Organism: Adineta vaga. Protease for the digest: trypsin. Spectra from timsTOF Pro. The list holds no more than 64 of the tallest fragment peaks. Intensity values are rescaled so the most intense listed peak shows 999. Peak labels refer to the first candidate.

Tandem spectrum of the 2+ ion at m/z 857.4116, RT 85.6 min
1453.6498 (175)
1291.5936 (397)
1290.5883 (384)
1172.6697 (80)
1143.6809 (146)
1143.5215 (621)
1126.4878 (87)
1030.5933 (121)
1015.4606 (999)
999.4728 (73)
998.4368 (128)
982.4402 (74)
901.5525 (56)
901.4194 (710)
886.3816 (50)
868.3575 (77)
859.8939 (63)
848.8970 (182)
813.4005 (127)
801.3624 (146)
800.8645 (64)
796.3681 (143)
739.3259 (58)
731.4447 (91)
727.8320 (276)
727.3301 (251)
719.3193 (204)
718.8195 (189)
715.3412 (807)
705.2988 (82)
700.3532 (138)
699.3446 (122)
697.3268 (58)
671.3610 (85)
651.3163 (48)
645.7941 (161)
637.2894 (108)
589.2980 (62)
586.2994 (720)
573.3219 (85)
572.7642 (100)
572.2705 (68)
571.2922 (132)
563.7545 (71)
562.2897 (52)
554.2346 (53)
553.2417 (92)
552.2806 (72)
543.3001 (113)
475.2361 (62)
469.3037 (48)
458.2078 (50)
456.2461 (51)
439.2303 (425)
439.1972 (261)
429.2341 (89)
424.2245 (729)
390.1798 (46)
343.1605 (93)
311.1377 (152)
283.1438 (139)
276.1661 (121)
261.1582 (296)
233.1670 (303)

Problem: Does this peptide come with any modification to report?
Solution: No, there is none to report.

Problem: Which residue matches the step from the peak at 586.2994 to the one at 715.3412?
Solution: The gap amounts to 129.0418; the matching residue is glutamate (E) at residue mass 129.0426.

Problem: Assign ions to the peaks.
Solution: 276.1661 (y2 +TR), 439.2303 (y3 +Y), 586.2994 (y4 +F), 715.3412 (y5 +E), 901.4194 (y6 +W), 1015.4606 (y7 +N), 1143.5215 (y8 +Q), 572.2705 (y8 2+), 1290.5883 (y9 +F), 645.7941 (y9 2+), 1453.6498 (y10 +Y), 727.3301 (y10 2+), 800.8645 (y11 2+ +F), 261.1582 (b2 +LF), 424.2245 (b3 +Y), 571.2922 (b4 +F), 699.3446 (b5 +Q), 813.4005 (b6 +N), 999.4728 (b7 +W), 697.3268 (y5-H2O), 998.4368 (y7-NH3), 1126.4878 (y8-NH3), 563.7545 (y8-NH3 2+), 637.2894 (y9-NH3 2+), 718.8195 (y10-NH3 2+), 796.3681 (b6-NH3), 982.4402 (b7-NH3), 233.1670 (a2), 543.3001 (a4), 848.8970 (prec-NH3 2+), 283.1438 (int(FY-CO)), 311.1377 (int(FY)), 390.1798 (int(FQN)), 439.1972 (int(YFQ)), 458.2078 (int(FYF)), 553.2417 (int(YFQN)), 719.3193 (y10-NH3 2+ 13C), 727.8320 (y10 2+ 13C), 1291.5936 (y9 13C)

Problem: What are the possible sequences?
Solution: LFYFQNWEFYTR
Est. probability: 99%
Also possible: n/a

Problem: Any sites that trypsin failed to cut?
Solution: No missed cleavages.